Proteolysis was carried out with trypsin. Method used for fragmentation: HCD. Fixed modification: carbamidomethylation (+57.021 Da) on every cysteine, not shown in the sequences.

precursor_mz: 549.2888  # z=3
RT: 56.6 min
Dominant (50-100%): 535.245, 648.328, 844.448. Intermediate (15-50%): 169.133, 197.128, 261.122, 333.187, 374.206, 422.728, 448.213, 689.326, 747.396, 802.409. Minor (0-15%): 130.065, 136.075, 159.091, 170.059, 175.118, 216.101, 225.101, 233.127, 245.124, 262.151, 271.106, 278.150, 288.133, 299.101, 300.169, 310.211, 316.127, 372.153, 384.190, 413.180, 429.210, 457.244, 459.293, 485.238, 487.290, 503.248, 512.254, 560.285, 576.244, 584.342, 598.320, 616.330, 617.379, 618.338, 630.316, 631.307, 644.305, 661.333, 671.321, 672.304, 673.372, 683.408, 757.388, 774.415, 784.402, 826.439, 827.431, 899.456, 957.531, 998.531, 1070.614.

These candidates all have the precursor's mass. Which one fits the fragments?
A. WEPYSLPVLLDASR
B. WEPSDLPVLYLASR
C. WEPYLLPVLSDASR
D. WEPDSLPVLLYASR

Answer C: WEPYLLPVLSDASR. Number of matched b and y ions: 8 for A, 5 for B, 19 for C and 5 for D.

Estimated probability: 99%
Ion assignments: immonium Y = 136.075; immonium W = 159.091; int PV-CO = 169.133; y1+ = 175.118; int PV = 197.128; int PY-CO = 233.127; y2-NH3+ = 245.124; int PY = 261.122; y2+ = 262.151; a2+ = 288.133; int LPV = 310.211; b2+ = 316.127; y3+ = 333.187; y7++ = 374.206; b3+ = 413.180; y8++ = 422.728; y4+ = 448.213; int PYLL = 487.290; int EPYL = 503.248; y5+ = 535.245; b4+ = 576.244; int PYLLP = 584.342; y6-H2O+ = 630.316; y6-NH3+ = 631.307; y6+ = 648.328; a5+ = 661.333; b5-H2O+ = 671.321; int PYLLPV = 683.408; b5+ = 689.326; y7+ = 747.396; a6+ = 774.415; b6-H2O+ = 784.402; b6+ = 802.409; y8-H2O+ = 826.439; y8+ = 844.448; b7+ = 899.456; y9+ = 957.531; b8+ = 998.531; y10+ = 1070.614